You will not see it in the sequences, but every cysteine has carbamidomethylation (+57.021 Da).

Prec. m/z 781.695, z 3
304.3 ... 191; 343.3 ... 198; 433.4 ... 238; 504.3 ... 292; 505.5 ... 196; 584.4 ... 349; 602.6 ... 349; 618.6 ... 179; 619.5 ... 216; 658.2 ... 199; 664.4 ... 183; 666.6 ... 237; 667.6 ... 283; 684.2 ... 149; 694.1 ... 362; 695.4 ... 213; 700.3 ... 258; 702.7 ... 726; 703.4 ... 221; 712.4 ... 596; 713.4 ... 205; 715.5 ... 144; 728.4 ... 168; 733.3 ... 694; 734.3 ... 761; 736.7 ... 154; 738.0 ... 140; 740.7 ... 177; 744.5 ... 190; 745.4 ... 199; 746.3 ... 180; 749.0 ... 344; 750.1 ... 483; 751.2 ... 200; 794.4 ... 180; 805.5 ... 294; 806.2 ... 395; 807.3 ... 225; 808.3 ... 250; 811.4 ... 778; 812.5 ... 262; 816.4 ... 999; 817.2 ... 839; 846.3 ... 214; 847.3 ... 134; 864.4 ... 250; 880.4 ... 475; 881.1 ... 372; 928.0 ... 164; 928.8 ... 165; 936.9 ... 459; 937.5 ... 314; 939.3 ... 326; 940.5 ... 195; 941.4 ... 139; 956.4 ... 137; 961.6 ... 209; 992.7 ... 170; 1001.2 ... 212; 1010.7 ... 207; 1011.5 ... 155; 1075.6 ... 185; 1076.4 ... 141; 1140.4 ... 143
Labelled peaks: 304.3: y2, 343.3: b3, 504.3: y4, 584.4: b5, 602.6: y10^2, 667.6: y11^2, 695.4: b6-NH3, 702.7: y12^2, 712.4: b6, 713.4: b6 isotope, 734.3: y6, 749.0: b13^2, 794.4: b7-NH3, 805.5: b14^2, 811.4: b7, 812.5: b7 isotope, 816.4: y14^2, 880.4: y15^2, 936.9: y16^2, 961.6: y8, 1001.2: y17^2, 1010.7: b9, 1011.5: b9 isotope, 1076.4: y9
Top candidate: NDLQLQVQAEQDNLN[Deamidated]DAEER
Certainty: 60%
Other possibilities: NDLQLQVQAEQDN[Deamidated]LNDAEER, probability 20%; NDLQLQVQ[Deamidated]AEQDNLNDAEER, probability 10%; NDLQLQVQAEQ[Deamidated]DNLNDAEER, probability 5%
The peaks do not settle the modification site.
From protein: Myosin-6 (Myh6, Q02566)
Observed mass: 2342.063 Da

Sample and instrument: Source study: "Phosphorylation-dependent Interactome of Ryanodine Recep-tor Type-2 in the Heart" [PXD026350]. Biological source: Mus musculus. Recorded for this sample: material: heart ventricle lysate; treatment: IgG isotype control antibody. Digestion of the proteins employed trypsin. Instrument: LTQ Orbitrap Discovery, CID. Fragments were measured at unit resolution, so match them within 0.5 m/z.